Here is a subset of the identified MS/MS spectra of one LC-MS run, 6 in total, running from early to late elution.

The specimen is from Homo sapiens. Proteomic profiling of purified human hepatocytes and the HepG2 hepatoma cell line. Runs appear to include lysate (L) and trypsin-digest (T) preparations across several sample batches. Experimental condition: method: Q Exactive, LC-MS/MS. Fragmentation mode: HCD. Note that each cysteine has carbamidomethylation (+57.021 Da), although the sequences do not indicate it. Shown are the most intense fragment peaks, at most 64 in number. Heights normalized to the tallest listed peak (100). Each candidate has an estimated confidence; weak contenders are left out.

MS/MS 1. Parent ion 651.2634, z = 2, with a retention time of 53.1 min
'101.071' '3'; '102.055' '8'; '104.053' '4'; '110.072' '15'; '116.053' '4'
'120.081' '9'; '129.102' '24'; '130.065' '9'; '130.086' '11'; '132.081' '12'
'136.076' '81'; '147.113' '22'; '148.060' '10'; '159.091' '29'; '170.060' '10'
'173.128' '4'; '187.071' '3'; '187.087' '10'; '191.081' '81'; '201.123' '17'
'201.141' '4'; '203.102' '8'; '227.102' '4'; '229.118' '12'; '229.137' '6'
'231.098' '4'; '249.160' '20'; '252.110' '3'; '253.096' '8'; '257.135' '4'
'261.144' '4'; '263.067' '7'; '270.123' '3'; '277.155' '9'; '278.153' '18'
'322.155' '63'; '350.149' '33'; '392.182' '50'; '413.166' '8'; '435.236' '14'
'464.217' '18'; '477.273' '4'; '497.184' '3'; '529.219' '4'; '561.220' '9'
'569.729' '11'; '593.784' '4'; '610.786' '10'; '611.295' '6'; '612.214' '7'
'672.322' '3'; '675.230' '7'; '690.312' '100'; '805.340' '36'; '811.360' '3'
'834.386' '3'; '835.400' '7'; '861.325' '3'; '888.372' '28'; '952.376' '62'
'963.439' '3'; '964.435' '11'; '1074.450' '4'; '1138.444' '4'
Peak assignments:
147.113  y_1+
278.153  y_2+
464.217  y_4+
690.312  y_6+
805.340  y_7+
952.376  y_8+
1138.444  y_9+
569.729  y_9++
350.149  b_2+
497.184  b_3+
612.214  b_4+
129.102  y_1-H2O+
130.086  y_1-NH3+
888.372  y_8-CH4SO+
1074.450  y_9-CH4SO+
561.220  y_9-NH3++
322.155  a_2+
187.071  int. EG
227.102  int. PE
263.067  int. M(+15.99)D
413.166  int. PEGE
102.055  imm. E
104.053  imm. M
136.076  imm. Y
159.091  imm. W
Likeliest peptide: YWM(+15.99)DPEGEMK, 99%
Modifications: oxidation on M3 | Formula: C57H80N12O19S2 | Bond coverage: 7 of 9 | Observed mass: 1300.512 Da

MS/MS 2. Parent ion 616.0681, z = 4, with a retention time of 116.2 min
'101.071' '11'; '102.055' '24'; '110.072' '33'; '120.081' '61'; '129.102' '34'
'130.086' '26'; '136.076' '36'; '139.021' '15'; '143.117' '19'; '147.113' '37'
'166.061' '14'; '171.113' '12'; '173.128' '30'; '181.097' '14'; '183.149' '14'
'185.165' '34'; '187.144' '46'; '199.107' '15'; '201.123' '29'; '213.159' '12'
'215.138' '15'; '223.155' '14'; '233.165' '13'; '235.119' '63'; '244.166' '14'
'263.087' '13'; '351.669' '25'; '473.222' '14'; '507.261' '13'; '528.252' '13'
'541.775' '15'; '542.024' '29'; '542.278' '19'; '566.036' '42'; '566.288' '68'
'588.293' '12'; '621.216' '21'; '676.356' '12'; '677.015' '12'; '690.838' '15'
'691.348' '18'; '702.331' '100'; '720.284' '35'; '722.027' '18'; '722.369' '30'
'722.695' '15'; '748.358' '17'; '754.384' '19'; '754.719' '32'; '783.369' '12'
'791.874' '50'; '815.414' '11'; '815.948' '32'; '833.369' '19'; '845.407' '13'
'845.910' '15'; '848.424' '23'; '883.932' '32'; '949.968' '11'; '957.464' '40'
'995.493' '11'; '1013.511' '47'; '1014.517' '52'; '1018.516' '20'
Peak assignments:
147.113  y_1+
690.838  y_11++
748.358  y_12++
791.874  y_13++
528.252  y_13+++
848.424  y_14++
883.932  y_15++
957.464  y_16++
722.027  y_18+++
541.775  y_18++++
754.384  y_19+++
566.036  y_19++++
201.123  b_2+
691.348  b_18+++
129.102  y_1-H2O+
130.086  y_1-NH3+
783.369  y_13-NH3++
173.128  a_2+
101.071  imm. Q
102.055  imm. E
110.072  imm. H
120.081  imm. F
136.076  imm. Y
542.024  y_18++++ isotope
542.278  y_18++++ 2nd isotope
566.288  y_19++++ isotope
754.719  y_19+++ isotope
Likeliest peptide: LSPHIFALSDEAYRSLRDQDK, 99%
Modifications: none | Formula: C108H169N31O35 | Bond coverage: 10 of 20 | Observed mass: 2460.243 Da

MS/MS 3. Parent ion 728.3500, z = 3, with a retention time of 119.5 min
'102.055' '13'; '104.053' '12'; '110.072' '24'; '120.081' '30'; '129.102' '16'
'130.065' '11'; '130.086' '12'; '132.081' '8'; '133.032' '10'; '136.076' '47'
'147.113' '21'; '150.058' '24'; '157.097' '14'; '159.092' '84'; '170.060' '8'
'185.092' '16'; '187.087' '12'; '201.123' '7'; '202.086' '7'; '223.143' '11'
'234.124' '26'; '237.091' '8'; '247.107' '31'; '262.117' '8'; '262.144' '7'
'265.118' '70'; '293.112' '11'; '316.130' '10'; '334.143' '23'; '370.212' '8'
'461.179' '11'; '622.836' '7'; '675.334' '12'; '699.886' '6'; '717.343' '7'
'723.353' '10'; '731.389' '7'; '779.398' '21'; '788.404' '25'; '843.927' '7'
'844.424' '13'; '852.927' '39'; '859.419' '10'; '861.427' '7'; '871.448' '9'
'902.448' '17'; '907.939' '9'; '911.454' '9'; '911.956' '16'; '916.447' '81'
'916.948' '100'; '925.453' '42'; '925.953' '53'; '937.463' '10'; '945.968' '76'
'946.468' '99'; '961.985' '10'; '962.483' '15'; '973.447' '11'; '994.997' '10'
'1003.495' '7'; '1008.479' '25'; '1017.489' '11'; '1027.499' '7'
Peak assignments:
150.058  y_1+
237.091  y_2+
334.143  y_3+
731.389  y_13++
788.404  y_14++
852.927  y_15++
945.968  y_16++
1027.499  y_17++
293.112  b_2+
925.453  b_15++
1017.489  b_17++
316.130  y_3-H2O+
779.398  y_14-H2O++
843.927  y_15-H2O++
937.463  y_16-NH3++
461.179  b_3-H2O+
973.447  b_7-H2O+
859.419  b_14-H2O++
916.447  b_15-H2O++
916.948  b_15-NH3++
102.055  a_1+
265.118  a_2+
157.097  int. PS-CO
185.092  int. PS
104.053  imm. M
136.076  imm. Y
159.092  imm. W
844.424  y_15-H2O++ isotope
925.953  b_15++ isotope
946.468  y_16++ isotope
Likeliest peptide: EYWENLRIASGRPYNPSM, 90%
Modifications: none | Formula: C97H143N27O29S | Bond coverage: 8 of 17 | Observed mass: 2182.028 Da

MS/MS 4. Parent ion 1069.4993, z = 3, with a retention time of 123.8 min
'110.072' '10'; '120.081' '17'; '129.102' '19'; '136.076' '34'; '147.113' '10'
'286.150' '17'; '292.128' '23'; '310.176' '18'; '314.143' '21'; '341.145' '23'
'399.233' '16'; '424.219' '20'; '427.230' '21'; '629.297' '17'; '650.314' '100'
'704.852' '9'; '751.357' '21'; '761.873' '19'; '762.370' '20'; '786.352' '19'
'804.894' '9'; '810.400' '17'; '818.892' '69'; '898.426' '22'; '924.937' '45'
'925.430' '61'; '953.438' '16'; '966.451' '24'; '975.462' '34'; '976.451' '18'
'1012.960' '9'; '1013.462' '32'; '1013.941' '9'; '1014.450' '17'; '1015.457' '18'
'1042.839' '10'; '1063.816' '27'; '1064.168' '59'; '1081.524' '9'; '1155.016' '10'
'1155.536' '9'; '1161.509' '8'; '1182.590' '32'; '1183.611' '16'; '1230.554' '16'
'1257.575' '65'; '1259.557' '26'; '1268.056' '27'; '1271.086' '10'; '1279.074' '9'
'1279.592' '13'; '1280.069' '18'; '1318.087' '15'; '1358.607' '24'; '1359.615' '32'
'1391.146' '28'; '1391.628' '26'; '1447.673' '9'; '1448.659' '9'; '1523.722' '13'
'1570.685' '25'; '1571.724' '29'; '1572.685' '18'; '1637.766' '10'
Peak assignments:
147.113  y_1+
310.176  y_2+
424.219  y_3+
650.314  y_5+
751.357  y_6+
898.426  y_7+
1013.462  y_8+
1257.575  y_10+
629.297  y_10++
1358.607  y_11+
1570.685  y_13+
1012.960  y_17++
314.143  b_5+
427.230  b_6+
1182.590  b_12+
704.852  b_14++
761.873  b_15++
818.892  b_16++
924.937  b_18++
975.462  b_19++
1155.016  b_22++
1279.074  b_24++
129.102  y_1-H2O+
966.451  b_19-H2O++
1015.457  b_20-NH3++
286.150  a_5+
399.233  a_6+
1063.816  parent-NH3+++
341.145  int. PEN
110.072  imm. H
120.081  imm. F
136.076  imm. Y
762.370  b_15++ isotope
1359.615  y_11+ isotope
Likeliest peptide: GAGGALFVHRDTPENNPDTPFDFTPENYK, 99%
Modifications: none | Formula: C143H204N38O47 | Bond coverage: 15 of 28 | Observed mass: 3205.476 Da

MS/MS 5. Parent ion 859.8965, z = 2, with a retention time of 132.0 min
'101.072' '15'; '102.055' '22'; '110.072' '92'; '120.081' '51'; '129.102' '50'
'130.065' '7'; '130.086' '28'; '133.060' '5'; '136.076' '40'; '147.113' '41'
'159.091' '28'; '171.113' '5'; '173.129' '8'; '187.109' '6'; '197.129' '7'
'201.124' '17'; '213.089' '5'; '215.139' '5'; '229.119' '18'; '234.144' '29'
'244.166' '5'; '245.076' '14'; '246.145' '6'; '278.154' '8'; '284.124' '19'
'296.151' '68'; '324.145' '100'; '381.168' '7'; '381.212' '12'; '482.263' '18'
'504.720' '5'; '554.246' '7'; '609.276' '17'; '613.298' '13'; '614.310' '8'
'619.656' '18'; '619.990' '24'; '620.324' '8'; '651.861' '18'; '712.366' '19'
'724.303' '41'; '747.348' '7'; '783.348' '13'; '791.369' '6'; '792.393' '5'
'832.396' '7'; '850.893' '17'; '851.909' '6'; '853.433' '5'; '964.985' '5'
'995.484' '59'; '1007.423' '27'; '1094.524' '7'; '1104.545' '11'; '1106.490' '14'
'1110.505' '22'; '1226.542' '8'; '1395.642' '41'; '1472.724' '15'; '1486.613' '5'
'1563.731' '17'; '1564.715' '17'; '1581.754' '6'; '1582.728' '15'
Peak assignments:
147.113  y_1+
234.144  y_2+
381.212  y_3+
482.263  y_4+
613.298  y_5+
712.366  y_6+
995.484  y_9+
1110.505  y_10+
1395.642  y_13+
791.369  y_14++
324.145  b_2+
381.168  b_3+
609.276  b_5+
724.303  b_6+
1007.423  b_9+
1106.490  b_10+
129.102  y_1-H2O+
130.086  y_1-NH3+
1563.731  y_14-H2O+
1564.715  y_14-NH3+
296.151  a_2+
850.893  parent-H2O++
171.113  int. GL
201.124  int. LD-CO
229.119  int. LD
284.124  int. DPA
110.072  imm. H
120.081  imm. F
159.091  imm. W
Likeliest peptide: HWGLDDPADVMTFSK, 99%
Modifications: none | Formula: C77H111N19O24S | Bond coverage: 11 of 14 | Observed mass: 1717.778 Da

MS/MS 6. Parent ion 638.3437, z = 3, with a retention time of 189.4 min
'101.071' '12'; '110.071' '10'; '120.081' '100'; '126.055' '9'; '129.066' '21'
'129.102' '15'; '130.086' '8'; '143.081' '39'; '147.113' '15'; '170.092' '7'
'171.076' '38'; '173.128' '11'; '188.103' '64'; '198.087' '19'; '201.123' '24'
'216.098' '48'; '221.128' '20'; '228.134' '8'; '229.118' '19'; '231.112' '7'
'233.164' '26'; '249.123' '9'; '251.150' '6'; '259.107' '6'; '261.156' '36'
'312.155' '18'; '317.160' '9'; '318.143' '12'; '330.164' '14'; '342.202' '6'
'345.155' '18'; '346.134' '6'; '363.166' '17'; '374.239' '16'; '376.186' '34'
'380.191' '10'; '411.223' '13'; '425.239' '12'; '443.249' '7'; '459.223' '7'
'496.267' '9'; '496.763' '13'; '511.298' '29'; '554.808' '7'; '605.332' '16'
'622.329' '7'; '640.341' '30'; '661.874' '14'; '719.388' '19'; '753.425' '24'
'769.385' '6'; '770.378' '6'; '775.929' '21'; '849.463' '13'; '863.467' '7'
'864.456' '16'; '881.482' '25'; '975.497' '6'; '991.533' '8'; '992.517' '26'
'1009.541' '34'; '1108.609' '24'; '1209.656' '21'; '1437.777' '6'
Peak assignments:
147.113  y_1+
261.156  y_2+
374.239  y_3+
511.298  y_4+
640.341  y_5+
753.425  y_6+
881.482  y_7+
1009.541  y_8+
1108.609  y_9+
554.808  y_9++
1209.656  y_10+
605.332  y_10++
661.874  y_11++
1437.777  y_12+
719.388  y_12++
775.929  y_13++
849.463  y_14++
216.098  b_2+
363.166  b_3+
129.102  y_1-H2O+
130.086  y_1-NH3+
622.329  y_5-H2O+
863.467  y_7-H2O+
864.456  y_7-NH3+
991.533  y_8-H2O+
992.517  y_8-NH3+
496.267  y_8-H2O++
496.763  y_8-NH3++
198.087  b_2-H2O+
345.155  b_3-H2O+
459.223  b_4-NH3+
188.103  a_2+
173.128  int. TV-CO
201.123  int. TV
221.128  int. TF-CO
228.134  int. VQ
229.118  int. LD
231.112  int. TF-H2O
249.123  int. TF
251.150  int. HL
312.155  int. DLT-H2O
330.164  int. DLT
342.202  int. LDL
376.186  int. FLD
380.191  int. IEH
443.249  int. LDLT
101.071  imm. Q
110.071  imm. H
120.081  imm. F
Likeliest peptide: NTFLDLTVQQIEHLNK, 99%
Modifications: none | Formula: C85H137N23O27 | Bond coverage: 14 of 15 | Observed mass: 1912.009 Da